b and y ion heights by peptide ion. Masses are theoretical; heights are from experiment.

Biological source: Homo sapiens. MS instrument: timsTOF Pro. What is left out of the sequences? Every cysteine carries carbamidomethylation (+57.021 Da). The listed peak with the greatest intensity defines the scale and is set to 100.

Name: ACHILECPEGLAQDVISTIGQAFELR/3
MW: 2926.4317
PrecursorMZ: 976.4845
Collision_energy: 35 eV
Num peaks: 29
417.246 68 y3
555.739 56 b9(2+)
561.301 86 y10(2+)
564.314 99 y4
595.302 60 b5
635.351 47 y5
724.345 35 b6
763.410 70 y6
797.853 66 b14(2+)
820.431 63 y7
847.387 100 b15(2+)
884.375 43 b7
903.929 71 b16(2+)
933.515 35 y8
947.445 89 b17(2+)
997.969 58 b18(2+)
1022.539 32 y19(2+)
1034.563 38 y9
1054.511 30 b19(2+)
1083.022 21 b20(2+)
1102.554 49 y20(2+)
1110.471 50 b9
1121.595 67 y10
1167.492 15 b10
1182.570 76 b22(2+)
1234.679 59 y11
1256.104 43 b23(2+)
1280.576 44 b11
1351.613 43 b12

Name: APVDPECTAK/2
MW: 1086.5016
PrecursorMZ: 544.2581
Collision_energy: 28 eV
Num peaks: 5
383.193 45 b4
479.228 60 y4
705.324 30 y6
820.351 100 y7
919.419 46 y8

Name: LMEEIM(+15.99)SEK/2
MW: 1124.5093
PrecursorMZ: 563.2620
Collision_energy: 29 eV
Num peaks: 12
245.132 81 b2
276.155 49 y2
363.187 61 y3
374.174 36 b3
503.217 35 b4
510.223 83 y4
623.307 78 y5
752.349 39 y6
850.369 63 b7
881.392 100 y7
979.411 15 b8
1012.433 90 y8

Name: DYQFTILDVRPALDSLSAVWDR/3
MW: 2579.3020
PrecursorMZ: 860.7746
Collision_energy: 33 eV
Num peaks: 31
279.098 37 b2
407.156 86 b3
554.225 100 b4
575.294 65 y4
581.299 67 y10(2+)
626.322 91 b10(2+)
646.331 50 y5
655.272 72 b5
710.367 36 b12(2+)
733.363 26 y6
743.394 54 y13(2+)
768.356 80 b6
792.928 45 y14(2+)
824.422 42 b14(2+)
846.447 29 y7
850.442 51 y15(2+)
867.938 43 b15(2+)
881.440 52 b7
906.984 56 y16(2+)
933.479 45 y8
963.526 24 y17(2+)
996.467 38 b8
1014.050 66 y18(2+)
1048.506 13 y9
1053.049 18 b19(2+)
1087.584 66 y19(2+)
1095.536 28 b9
1151.613 24 y20(2+)
1232.627 31 y11
1251.637 14 b10
1329.680 32 y12

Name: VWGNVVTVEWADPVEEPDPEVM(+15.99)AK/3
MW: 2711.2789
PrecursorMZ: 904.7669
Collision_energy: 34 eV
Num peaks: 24
345.678 60 y6(2+)
365.185 74 y3
451.718 88 y8(2+)
457.219 40 b4
516.239 65 y9(2+)
556.288 20 b5
655.356 60 b6
678.821 60 y12(2+)
690.349 34 y6
736.335 60 y13(2+)
756.404 48 b7
805.376 48 y7
855.472 59 b8
864.893 100 y15(2+)
902.429 62 y8
929.414 70 y16(2+)
984.515 33 b9
1029.472 94 y18(2+)
1031.471 47 y9
1079.006 44 y19(2+)
1160.514 9 y10
1170.594 20 b10
1356.635 69 y12
1356.658 26 b12